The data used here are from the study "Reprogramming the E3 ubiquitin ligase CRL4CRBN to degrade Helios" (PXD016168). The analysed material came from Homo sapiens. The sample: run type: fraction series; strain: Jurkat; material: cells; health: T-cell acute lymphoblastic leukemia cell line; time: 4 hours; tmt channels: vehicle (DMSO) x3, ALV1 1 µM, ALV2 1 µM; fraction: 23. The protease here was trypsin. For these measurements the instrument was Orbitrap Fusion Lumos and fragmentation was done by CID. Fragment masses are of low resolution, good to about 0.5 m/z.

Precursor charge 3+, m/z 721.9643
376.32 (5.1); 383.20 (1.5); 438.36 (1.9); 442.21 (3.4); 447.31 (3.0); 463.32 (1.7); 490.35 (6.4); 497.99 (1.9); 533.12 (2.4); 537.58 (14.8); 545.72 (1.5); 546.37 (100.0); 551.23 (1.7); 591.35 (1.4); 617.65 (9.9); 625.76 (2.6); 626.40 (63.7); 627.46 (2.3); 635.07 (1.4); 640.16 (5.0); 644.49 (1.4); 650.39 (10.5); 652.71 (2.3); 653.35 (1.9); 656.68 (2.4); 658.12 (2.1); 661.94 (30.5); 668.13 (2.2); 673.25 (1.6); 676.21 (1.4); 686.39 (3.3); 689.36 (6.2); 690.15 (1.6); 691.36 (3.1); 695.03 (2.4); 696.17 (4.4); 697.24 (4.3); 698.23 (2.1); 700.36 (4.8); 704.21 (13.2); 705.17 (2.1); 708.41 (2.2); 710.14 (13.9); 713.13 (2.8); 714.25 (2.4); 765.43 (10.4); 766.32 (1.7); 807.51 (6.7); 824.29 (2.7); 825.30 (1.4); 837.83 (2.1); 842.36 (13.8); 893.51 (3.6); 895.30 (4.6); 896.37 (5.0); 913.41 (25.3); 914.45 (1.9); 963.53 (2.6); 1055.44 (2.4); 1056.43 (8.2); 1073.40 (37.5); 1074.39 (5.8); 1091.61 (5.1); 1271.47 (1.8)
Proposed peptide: ENC(cam)M(ox)YQAC(cam)PTQDC(cam)NK(tmt) 99%
PTMs: carbamidomethylation on C3, oxidation on M4, carbamidomethylation on C8, carbamidomethylation on C13 and a TMT 6/10/11-plex tag on K15 | Monoisotopic mass: 2162.8692 Da | Precursor error: +0.8 ppm | Share of listed intensity explained: 79% | Cleavages seen: 9 of 14 | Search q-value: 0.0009 | Protein's organism: Homo sapiens | Neutral mass: 2162.871 Da
Assigned peaks:
376.32 (5.1) y1; 383.20 (1.5) none; 438.36 (1.9) none; 442.21 (3.4) none; 447.31 (3.0) y5++; 463.32 (1.7) none; 490.35 (6.4) y2; 497.99 (1.9) none; 533.12 (2.4) b4-H2O; 537.58 (14.8) b8++ or y7-H2O++; 545.72 (1.5) none; 546.37 (100.0) y7++; 551.23 (1.7) b4; 591.35 (1.4) none; 617.65 (9.9) y8-H2O++ or y8-NH3++; 625.76 (2.6) none; 626.40 (63.7) y8++; 627.46 (2.3) none; 635.07 (1.4) none; 640.16 (5.0) none; 644.49 (1.4) none; 650.39 (10.5) y3; 652.71 (2.3) none; 653.35 (1.9) none; 656.68 (2.4) none; 658.12 (2.1) none; 661.94 (30.5) y9++; 668.13 (2.2) none; 673.25 (1.6) none; 676.21 (1.4) none; 686.39 (3.3) none; 689.36 (6.2) none; 690.15 (1.6) none; 691.36 (3.1) b11-H2O++; 695.03 (2.4) none; 696.17 (4.4) b5-H2O; 697.24 (4.3) none; 698.23 (2.1) none; 700.36 (4.8) b11++; 704.21 (13.2) none; 705.17 (2.1) none; 708.41 (2.2) none; 710.14 (13.9) none; 713.13 (2.8) none; 714.25 (2.4) none; 765.43 (10.4) y4; 766.32 (1.7) y4 M+1; 807.51 (6.7) y11++; 824.29 (2.7) b6-H2O; 825.30 (1.4) b6-H2O M+1; 837.83 (2.1) b13++; 842.36 (13.8) b6; 893.51 (3.6) y5; 895.30 (4.6) none; 896.37 (5.0) b7-NH3; 913.41 (25.3) b7; 914.45 (1.9) b7 M+1; 963.53 (2.6) none; 1055.44 (2.4) b8-H2O; 1056.43 (8.2) b8-NH3; 1073.40 (37.5) b8; 1074.39 (5.8) b8 M+1; 1091.61 (5.1) y7; 1271.47 (1.8) b10